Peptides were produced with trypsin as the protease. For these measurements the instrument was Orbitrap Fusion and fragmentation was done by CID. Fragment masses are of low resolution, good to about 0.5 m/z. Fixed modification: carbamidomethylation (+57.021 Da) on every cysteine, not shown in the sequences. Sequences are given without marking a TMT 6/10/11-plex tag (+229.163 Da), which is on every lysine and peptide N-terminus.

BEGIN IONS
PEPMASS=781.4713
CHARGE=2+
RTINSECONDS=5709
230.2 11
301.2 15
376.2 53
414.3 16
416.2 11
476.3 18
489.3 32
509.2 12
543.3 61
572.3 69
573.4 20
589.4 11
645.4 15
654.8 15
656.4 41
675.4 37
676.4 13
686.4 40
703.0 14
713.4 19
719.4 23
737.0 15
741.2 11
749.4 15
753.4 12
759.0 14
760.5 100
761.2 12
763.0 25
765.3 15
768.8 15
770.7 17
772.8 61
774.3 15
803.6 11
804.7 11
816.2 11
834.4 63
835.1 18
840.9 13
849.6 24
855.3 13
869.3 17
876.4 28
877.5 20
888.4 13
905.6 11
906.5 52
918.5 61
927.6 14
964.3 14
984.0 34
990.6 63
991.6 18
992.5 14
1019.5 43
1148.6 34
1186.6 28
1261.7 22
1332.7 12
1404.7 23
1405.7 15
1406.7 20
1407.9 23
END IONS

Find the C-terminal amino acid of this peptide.
That is lysine (K).

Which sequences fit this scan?
AIELGYNPVK [confident, 99%]

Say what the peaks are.
301.2 b1 | 376.2 y1 | 414.3 b2 | 543.3 b3 | 572.3 y3 | 573.4 y3 M+1 | 656.4 b4 | 686.4 y4 | 713.4 b5 | 772.8 p-H2O++ | 849.6 y5 | 876.4 b6 | 877.5 b6 M+1 | 906.5 y6 | 990.6 b7 | 991.6 b7 M+1 | 1019.5 y7 | 1148.6 y8 | 1186.6 b9 | 1261.7 y9

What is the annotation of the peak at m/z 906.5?
Peak m/z 906.5 -> y6: the last 6 residues (GYNPVK), charge 1+.

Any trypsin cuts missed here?
There are none.

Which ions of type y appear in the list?
y1, y3, y4, y5, y6, y7, y8 and y9.